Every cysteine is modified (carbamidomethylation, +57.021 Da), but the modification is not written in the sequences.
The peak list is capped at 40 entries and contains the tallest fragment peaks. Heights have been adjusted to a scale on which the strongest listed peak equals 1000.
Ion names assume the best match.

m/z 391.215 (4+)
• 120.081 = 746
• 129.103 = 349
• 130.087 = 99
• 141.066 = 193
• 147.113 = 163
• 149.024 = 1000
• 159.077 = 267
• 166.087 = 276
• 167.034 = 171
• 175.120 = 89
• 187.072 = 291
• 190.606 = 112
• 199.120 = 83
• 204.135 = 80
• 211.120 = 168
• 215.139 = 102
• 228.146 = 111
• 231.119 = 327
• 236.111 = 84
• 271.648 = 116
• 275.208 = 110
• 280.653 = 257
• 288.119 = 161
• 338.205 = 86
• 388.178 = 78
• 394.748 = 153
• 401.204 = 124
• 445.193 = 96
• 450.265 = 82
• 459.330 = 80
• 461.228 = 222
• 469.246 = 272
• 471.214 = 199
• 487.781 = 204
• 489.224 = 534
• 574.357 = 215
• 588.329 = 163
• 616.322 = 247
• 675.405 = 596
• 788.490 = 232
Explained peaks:
- y1, 147.113
- y2, 275.208
- y4, 459.330
- y5, 574.357
- y6, 675.405
- y6 2+, 338.205
- y7, 788.490
- y7 2+, 394.748
- y9 2+, 487.781
- b2, 228.146
- b3, 388.178
- b4, 489.224
- y1-H2O, 129.103
- y1-NH3, 130.087
- y8-H2O 2+, 450.265
- b2-NH3, 211.120
- b4-H2O, 471.214
- b4-H2O 2+, 236.111
- a4, 461.228
- int(TDA), 288.119
- int(GEIT), 401.204
Potential peptides:
1. ARCTVGEITDALKK (99%)
Formula: C65H116N20O22S
Share of listed intensity explained: 45%
Cleavages seen: 10 of 13
Protein: Methylmalonyl-CoA mutase, mitochondrial (Mmut, P16332)
Organism: Mus musculus
Neutral mass: 1560.831 Da
Stretches of unproven order: A1-R2, G6-E7, A11-L12

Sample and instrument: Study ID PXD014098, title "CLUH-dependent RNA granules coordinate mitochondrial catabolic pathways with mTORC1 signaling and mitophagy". Sample origin: Mus musculus. Sample details: material: primary hepatocytes; genotype: liver-specific Cluh knockout. Enzyme: trypsin. Precursors were fragmented using HCD; instrument: Q Exactive.